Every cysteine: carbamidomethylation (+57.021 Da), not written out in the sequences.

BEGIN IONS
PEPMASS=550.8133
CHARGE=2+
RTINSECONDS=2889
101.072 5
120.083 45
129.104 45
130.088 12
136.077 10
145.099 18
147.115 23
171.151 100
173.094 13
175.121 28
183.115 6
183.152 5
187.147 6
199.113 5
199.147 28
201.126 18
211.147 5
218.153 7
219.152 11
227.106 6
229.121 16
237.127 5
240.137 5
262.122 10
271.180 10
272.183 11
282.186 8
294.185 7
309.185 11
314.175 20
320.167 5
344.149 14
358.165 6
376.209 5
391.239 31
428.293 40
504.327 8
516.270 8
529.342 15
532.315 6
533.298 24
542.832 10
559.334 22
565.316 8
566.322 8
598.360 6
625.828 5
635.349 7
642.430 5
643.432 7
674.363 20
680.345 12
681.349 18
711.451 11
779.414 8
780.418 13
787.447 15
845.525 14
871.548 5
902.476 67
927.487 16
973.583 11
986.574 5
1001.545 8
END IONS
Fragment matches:
129.104 → y1-H2O
130.088 → y1-NH3
147.115 → y1
171.151 → a2
199.147 → b2
201.126 → y2-NH3
218.153 → y2
282.186 → PIA internal
314.175 → b3
344.149 → DID internal
428.293 → y4
559.334 → y5
674.363 → y6
787.447 → y7
902.476 → y8
1001.545 → y9
Interpretation: VVDIDMPIAK
Assignment confidence: near certain
Mass error: +15.7 ppm
Cleavages seen: 8 of 9
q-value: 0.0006
Species: Carnobacterium maltaromaticum
Neutral mass: 1099.612 Da
Order not fixed by the main ion series: P7-I8
Likely co-fragmented peptide: KQDLILPFK/2 at m/z 551.35, with y2 294.185, y3 391.239, y4 504.327, b5 598.360, b6 711.451, y7 845.525, y8 973.583

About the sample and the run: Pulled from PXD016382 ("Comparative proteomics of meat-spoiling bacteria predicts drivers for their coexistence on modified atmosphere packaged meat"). Sample details: material: bacterial cells; medium: meat simulation medium; time: exponential growth phase. Proteins were cut into peptides with trypsin. Acquisition: HCD on Q Exactive HF-X.